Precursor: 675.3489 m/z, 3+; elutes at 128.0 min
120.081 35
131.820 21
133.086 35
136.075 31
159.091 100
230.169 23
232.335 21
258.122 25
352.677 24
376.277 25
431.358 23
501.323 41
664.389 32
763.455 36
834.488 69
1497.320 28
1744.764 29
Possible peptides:
1. [TMT6plex]-LASYVAWIDGVMAEGAAA | possible
Measured neutral mass: 2023.025 Da
Peak assignments:
immonium Y	136.075
immonium W	159.091
tag ion	230.169
int AW	258.122
b(3)	501.323
b(4)	664.389
b(5)	763.455
b(6)	834.488

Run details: Organism: Bos taurus. Sample conditions: strain: Holstein; material: blood plasma. The protease used was trypsin. Data were collected on Q Exactive Plus.